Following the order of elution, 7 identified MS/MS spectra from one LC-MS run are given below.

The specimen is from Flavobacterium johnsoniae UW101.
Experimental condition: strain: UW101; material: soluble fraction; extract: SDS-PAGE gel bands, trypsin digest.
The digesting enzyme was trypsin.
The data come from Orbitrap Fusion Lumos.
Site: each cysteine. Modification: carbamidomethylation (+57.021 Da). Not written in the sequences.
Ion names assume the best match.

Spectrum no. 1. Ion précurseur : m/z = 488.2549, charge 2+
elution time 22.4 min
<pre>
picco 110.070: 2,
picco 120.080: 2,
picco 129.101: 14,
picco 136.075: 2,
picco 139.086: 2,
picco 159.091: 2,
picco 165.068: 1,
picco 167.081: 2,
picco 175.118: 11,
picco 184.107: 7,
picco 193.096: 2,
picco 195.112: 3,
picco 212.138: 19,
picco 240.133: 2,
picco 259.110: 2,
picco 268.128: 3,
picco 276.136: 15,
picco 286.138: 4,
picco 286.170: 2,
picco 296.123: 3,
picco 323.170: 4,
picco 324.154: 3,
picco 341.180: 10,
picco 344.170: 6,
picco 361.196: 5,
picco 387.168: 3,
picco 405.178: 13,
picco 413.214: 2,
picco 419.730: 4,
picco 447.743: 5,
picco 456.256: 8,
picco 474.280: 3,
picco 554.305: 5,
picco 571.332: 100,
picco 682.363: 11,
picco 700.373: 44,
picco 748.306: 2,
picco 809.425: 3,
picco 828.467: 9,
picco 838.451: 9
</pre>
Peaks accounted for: y1+ at 175.118, y2+ at 361.196, y3+ at 474.280, y4+ at 571.332, y4++ at 286.170, y5+ at 700.373, y6+ at 828.467, b2+ at 276.136, b3+ at 405.178, y2-NH3+ at 344.170, y4-NH3+ at 554.305, y5-H2O+ at 682.363, b2-CH4SO+ at 212.138, b2-NH3+ at 259.110, b3-CH4SO+ at 341.180, b3-H2O+ at 387.168, prec-CH4SO++ at 456.256, immonium W at 159.091
Proposed sequence: M[Oxidation]KEPIWR (very high, 99%)
Molecular formula: C44H70N12O11S
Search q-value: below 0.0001
Protein's organism: Flavobacterium johnsoniae

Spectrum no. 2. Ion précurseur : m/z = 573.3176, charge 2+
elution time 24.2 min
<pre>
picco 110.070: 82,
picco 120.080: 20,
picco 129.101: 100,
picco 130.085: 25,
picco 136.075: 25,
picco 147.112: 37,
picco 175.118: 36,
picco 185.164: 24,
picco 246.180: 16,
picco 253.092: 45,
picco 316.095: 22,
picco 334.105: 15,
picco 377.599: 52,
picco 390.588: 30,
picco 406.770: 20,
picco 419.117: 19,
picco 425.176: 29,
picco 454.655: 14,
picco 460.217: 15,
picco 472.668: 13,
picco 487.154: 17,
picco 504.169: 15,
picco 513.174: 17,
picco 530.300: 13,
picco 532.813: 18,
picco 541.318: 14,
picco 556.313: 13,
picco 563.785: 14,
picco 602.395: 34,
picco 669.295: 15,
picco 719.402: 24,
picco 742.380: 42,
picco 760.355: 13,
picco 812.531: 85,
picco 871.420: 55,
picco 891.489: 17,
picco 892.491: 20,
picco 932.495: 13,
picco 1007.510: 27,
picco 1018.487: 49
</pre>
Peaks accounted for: y1+ at 175.118, y5+ at 602.395, y7+ at 812.531, y7++ at 406.770, b3+ at 334.105, b3-H2O+ at 316.095, prec-CH4SO++ at 541.318
Proposed sequence: EGM[Oxidation]PISLVKR (high, 90%)
Molecular formula: C49H88N14O15S
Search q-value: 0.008
Protein's organism: Flavobacterium johnsoniae

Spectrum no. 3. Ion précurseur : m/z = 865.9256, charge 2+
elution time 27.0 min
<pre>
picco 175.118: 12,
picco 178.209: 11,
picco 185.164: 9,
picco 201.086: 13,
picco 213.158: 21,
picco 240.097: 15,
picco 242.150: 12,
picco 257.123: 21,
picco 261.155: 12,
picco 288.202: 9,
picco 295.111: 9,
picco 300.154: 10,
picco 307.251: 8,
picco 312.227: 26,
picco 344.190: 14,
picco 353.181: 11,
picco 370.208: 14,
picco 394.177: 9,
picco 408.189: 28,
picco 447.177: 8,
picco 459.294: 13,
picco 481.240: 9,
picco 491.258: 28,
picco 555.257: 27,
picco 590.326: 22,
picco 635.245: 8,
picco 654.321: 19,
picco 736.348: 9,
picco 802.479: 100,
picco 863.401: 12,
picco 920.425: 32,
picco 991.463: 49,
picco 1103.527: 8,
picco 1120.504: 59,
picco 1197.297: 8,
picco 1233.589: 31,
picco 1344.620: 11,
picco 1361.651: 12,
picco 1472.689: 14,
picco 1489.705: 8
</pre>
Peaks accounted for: y1+ at 175.118, y2+ at 288.202, y7+ at 863.401, y8+ at 920.425, y9+ at 991.463, y10+ at 1120.504, y11+ at 1233.589, y12+ at 1361.651, y13+ at 1489.705, b2+ at 242.150, b3+ at 370.208, y12-NH3+ at 1344.620, y13-NH3+ at 1472.689, y13-H2O++ at 736.348, b3-NH3+ at 353.181, b4-NH3+ at 481.240, internal EA at 201.086, internal QQ at 257.123
Proposed sequence: LQQQIEAGTSEEEIR (very high, 99%)
Molecular formula: C71H119N21O29
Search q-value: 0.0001
Protein's organism: Flavobacterium johnsoniae

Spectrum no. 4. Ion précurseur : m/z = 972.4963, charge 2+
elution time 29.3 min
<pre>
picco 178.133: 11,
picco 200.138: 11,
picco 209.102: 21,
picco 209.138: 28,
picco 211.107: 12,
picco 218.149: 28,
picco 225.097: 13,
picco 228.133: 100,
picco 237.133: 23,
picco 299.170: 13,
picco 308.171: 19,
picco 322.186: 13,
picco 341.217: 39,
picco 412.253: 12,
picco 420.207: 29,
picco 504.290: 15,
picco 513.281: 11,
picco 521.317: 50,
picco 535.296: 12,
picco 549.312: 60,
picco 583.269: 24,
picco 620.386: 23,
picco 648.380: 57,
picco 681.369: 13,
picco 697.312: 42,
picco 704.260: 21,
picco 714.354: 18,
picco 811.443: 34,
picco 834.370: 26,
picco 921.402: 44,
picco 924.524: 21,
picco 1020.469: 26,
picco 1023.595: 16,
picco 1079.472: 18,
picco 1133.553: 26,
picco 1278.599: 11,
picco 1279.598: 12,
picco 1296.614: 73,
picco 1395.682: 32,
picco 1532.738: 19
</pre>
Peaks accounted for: y2+ at 218.149, y4+ at 420.207, y5+ at 583.269, y6+ at 697.312, y7+ at 834.370, y8+ at 921.402, y9+ at 1020.469, y10+ at 1133.553, y11+ at 1296.614, y12+ at 1395.682, y13+ at 1532.738, b2+ at 228.133, b3+ at 341.217, b4+ at 412.253, b5+ at 549.312, b6+ at 648.380, b7+ at 811.443, b8+ at 924.524, b9+ at 1023.595, b12++ at 681.369, y11-H2O+ at 1278.599, y11-NH3+ at 1279.598, b2-NH3+ at 211.107, a2+ at 200.138, a5+ at 521.317, a6+ at 620.386, internal AH at 209.102, internal HV-CO at 209.138, internal SH at 225.097, internal HV at 237.133, internal NLA at 299.170, internal AHV at 308.171, internal LAH at 322.186, internal HVYL at 513.281
Proposed sequence: LNLAHVYLVSHNYSDAK (very high, 99%)
Molecular formula: C88H134N24O26
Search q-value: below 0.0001
Protein's organism: Flavobacterium johnsoniae

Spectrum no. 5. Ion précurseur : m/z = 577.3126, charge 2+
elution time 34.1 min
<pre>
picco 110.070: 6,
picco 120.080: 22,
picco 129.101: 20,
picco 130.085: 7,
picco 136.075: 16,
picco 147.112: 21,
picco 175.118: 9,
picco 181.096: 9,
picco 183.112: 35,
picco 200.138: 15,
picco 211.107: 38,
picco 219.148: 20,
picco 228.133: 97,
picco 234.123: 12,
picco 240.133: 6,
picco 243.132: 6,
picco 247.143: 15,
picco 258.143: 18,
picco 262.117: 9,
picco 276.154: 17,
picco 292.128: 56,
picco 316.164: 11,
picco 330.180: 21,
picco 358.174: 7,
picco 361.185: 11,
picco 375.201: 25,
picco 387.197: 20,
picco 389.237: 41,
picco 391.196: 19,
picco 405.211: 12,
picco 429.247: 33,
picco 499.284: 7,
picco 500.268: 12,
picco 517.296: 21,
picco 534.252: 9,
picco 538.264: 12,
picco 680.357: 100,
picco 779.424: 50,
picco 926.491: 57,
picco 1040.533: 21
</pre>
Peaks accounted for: y1+ at 147.112, y2+ at 276.154, y3+ at 389.237, y4+ at 517.296, y5+ at 680.357, y6+ at 779.424, y7+ at 926.491, y8+ at 1040.533, b2+ at 228.133, b3+ at 375.201, y1-H2O+ at 129.101, y1-NH3+ at 130.085, y2-H2O+ at 258.143, y4-H2O+ at 499.284, y4-NH3+ at 500.268, b2-NH3+ at 211.107, b3-NH3+ at 358.174, a2+ at 200.138, internal FV-CO at 219.148, internal NF-CO at 234.123, internal IE at 243.132, internal FV at 247.143, internal NF at 262.117, internal YQ at 292.128, internal NFV at 361.185, internal VYQ at 391.196, internal YQI at 405.211, internal YQIE at 534.252, internal FVYQ at 538.264, immonium F at 120.080, immonium Y at 136.075
Proposed sequence: LNFVYQIEK (very high, 99%)
Molecular formula: C55H84N12O15
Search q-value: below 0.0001
Protein's organism: Flavobacterium johnsoniae

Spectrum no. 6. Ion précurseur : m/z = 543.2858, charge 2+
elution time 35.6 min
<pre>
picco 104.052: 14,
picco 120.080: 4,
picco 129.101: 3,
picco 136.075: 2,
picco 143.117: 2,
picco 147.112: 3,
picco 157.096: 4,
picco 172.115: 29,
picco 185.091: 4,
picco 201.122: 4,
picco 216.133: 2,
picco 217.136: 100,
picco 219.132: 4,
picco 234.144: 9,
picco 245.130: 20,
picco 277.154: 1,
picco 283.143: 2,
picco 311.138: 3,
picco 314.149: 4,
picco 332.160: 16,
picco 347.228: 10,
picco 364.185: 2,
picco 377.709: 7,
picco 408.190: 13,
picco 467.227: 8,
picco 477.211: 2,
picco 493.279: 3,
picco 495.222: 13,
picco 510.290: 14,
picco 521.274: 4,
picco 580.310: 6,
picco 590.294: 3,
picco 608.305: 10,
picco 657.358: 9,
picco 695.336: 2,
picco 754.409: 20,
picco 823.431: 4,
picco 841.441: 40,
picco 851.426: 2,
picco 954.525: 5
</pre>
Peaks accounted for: y1+ at 147.112, y2+ at 234.144, y3+ at 347.228, y4+ at 510.290, y5+ at 657.358, y6+ at 754.409, y6++ at 377.709, y7+ at 841.441, y8+ at 954.525, b2+ at 245.130, b3+ at 332.160, y1-H2O+ at 129.101, y2-H2O+ at 216.133, y7-H2O+ at 823.431, b3-H2O+ at 314.149, a2+ at 217.136, internal SP-CO at 157.096, internal SP at 185.091, internal IS at 201.122, internal YL at 277.154, internal FY-CO at 283.143, internal FY at 311.138, internal YLS at 364.185, internal PFY at 408.190, internal SPFY at 495.222, internal PFYL at 521.274, internal PFYLS at 608.305, immonium M at 104.052, immonium F at 120.080, immonium Y at 136.075
Proposed sequence: MISPFYLSK (very high, 99%)
Molecular formula: C52H80N10O13S
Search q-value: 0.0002
Protein's organism: Flavobacterium johnsoniae

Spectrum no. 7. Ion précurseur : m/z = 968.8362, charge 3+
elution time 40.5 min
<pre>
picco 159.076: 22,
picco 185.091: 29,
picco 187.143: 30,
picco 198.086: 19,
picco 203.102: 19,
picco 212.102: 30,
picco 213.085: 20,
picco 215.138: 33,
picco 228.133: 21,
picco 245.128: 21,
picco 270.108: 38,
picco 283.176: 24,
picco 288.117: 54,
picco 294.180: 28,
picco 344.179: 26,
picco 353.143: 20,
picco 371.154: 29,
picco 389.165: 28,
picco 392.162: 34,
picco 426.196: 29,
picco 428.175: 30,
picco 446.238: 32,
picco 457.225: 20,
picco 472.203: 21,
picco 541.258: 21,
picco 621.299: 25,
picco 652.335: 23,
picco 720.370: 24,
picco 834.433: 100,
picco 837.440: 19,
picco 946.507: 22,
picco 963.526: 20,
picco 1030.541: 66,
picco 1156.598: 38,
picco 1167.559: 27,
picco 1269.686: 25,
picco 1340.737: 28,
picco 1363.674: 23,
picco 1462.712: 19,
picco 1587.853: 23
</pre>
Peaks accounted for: y2+ at 294.180, y7+ at 834.433, y10+ at 1156.598, y11+ at 1269.686, y12+ at 1340.737, y17++ at 946.507, y19++ at 1030.541, b2+ at 203.102, b4+ at 389.165, b2-H2O+ at 185.091, b4-H2O+ at 371.154, b5-H2O+ at 472.203, internal TGE-H2O at 270.108, internal TGE at 288.117, internal ETI at 344.179, internal PNTD at 428.175, internal PNTDI at 541.258, internal PATGFF at 621.299
Proposed sequence: TTGETIEIPATGFFVAIGHKPNTDIFK (high, 90%)
Molecular formula: C134H206N32O40
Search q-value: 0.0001
Protein's organism: Flavobacterium johnsoniae